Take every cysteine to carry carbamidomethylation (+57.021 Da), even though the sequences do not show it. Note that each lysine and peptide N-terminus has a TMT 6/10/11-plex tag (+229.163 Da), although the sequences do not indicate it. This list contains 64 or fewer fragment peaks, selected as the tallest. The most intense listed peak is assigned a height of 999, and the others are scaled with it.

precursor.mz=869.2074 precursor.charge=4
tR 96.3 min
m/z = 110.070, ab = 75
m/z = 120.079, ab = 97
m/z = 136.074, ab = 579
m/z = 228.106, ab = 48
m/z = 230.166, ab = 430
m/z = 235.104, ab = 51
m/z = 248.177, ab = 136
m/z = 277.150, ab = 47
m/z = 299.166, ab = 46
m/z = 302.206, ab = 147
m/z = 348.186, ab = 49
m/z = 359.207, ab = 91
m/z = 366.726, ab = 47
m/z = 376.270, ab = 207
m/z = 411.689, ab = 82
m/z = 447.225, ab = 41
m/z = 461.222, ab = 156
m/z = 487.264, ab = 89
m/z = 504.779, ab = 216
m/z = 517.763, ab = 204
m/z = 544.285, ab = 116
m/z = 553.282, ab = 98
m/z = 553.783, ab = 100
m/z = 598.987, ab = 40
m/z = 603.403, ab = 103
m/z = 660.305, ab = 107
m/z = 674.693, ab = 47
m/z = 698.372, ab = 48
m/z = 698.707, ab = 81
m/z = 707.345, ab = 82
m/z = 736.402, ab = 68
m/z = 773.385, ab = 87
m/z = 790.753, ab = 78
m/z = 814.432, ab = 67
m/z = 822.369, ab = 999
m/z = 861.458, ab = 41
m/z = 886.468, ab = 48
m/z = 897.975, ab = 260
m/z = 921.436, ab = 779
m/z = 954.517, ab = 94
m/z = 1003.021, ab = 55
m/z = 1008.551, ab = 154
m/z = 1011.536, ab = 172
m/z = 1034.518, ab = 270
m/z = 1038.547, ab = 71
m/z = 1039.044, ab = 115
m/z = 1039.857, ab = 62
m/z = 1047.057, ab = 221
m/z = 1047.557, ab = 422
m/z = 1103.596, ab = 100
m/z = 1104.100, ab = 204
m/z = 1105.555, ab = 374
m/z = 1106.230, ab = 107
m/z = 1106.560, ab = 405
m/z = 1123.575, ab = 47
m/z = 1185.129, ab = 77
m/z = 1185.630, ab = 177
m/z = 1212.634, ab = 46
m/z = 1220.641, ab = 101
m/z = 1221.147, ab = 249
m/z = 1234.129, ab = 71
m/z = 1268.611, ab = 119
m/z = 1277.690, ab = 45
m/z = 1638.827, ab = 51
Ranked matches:
- EQGYDVIAYLANIGQKEDFEEARK	0.99
Precursor error: -12.7 ppm
Intensity explained: 84%
Cleavages seen: 18 of 23
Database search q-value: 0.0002
Protein: Argininosuccinate synthase (Ass1, P16460)
Position in protein: 26-49
Measured neutral mass: 3472.800 Da
Residues the ladder does not order: G14-E17, F19-E20, A22-R23
Peak identities: 376.270 (y1) | 603.403 (y3) | 302.206 (y3²⁺) | 366.726 (y4²⁺) | 1008.551 (y6) | 504.779 (y6²⁺) | 1123.575 (y7) | 897.975 (y11²⁺) | 598.987 (y11³⁺) | 954.517 (y12²⁺) | 1011.536 (y13²⁺) | 674.693 (y13³⁺) | 1047.057 (y14²⁺) | 698.372 (y14³⁺) | 1103.596 (y15²⁺) | 1185.129 (y16²⁺) | 1220.641 (y17²⁺) | 359.207 (b1) | 487.264 (b2) | 544.285 (b3) | 707.345 (b4) | 822.369 (b5) | 921.436 (b6) | 1034.518 (b7) | 1105.555 (b8) | 1268.611 (b9) | 1106.560 (y7-NH3) | 553.282 (y7-H2O²⁺) | 553.783 (y7-NH3²⁺) | 1003.021 (y13-NH3²⁺) | 1038.547 (y14-NH3²⁺) | 235.104 (int(AY)) | 277.150 (int(YL)) | 299.166 (int(LAN)) | 348.186 (int(IAY)) | 120.079 (imm(F)) | 136.074 (imm(Y)) | 230.166 (cleaved tag) | 698.707 (y14³⁺+i) | 1039.044 (y14-NH3²⁺+i) | 1047.557 (y14²⁺+i) | 1104.100 (y15²⁺+i) | 1185.630 (y16²⁺+i) | 1221.147 (y17²⁺+i)

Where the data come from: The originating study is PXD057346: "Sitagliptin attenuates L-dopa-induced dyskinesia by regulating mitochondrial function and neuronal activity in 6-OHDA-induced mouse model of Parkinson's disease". The sample under study is from Mus musculus. Sample conditions: run type: fraction series; material: striatum; mixed conditions: vehicle + L-dopa and sitagliptin + L-dopa; fraction: fraction 07. The digest was prepared with trypsin. Spectra from Orbitrap Exploris 240, fragmentation method HCD.